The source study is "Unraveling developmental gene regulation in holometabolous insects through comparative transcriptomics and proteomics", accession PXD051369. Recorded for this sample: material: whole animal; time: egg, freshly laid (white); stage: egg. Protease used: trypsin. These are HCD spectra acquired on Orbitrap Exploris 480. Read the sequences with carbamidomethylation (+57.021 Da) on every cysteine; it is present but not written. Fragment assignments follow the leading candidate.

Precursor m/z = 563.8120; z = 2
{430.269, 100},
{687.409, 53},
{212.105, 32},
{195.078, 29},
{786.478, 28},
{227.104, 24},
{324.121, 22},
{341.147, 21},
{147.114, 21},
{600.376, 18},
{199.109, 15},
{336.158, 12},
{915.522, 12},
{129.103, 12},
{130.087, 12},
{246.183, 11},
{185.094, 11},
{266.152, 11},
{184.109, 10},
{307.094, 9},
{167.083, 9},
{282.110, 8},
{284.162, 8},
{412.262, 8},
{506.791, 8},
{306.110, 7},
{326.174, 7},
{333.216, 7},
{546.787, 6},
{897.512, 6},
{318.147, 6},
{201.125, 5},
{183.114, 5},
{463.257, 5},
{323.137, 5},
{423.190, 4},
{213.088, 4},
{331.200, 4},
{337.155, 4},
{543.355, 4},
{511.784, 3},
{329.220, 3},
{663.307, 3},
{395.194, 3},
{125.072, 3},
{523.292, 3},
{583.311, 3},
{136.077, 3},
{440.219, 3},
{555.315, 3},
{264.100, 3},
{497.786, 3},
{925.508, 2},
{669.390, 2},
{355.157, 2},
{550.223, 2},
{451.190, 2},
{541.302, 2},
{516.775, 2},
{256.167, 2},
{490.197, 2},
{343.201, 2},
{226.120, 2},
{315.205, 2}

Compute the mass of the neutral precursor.
Mass (neutral) 1125.609 Da, computed as (m/z − 1.00728) × 2.

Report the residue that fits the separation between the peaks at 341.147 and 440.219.
The two peaks differ by 99.072; this matches valine (V), residue mass 99.068.

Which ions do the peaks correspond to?
147.11 is y1 +K, 246.18 is y2 +V, 333.22 is y3 +S, 430.27 is y4 +P, 543.36 is y5 +I, 600.38 is y6 +G, 687.41 is y7 +S, 786.48 is y8 +V, 915.52 is y9 +E, 506.79 is y10(2+) +P, 212.11 is b2 +NP, 341.15 is b3 +E, 440.22 is b4 +V, 129.10 is y1-H2O, 130.09 is y1-NH3, 315.21 is y3-H2O, 412.26 is y4-H2O, 897.51 is y9-H2O, 497.79 is y10-H2O(2+), 195.08 is b2-NH3, 323.14 is b3-H2O, 324.12 is b3-NH3, 423.19 is b4-NH3, 184.11 is a2, 167.08 is internal PS-H2O, 185.09 is internal PS, 199.11 is internal PE-CO, 227.10 is internal PE, 266.15 is internal PSV-H2O, 284.16 is internal PSV, 326.17 is internal PEV, 583.31 is internal PEVSGI

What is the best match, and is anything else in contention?
NPEVSGIPSVK
Confidence: 99%
Runners-up: none found

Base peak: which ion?
You are looking at y4 at m/z 430.269, which corresponds to the last 4 residues (PSVK), charge 1+.

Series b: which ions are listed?
b2, b3 and b4.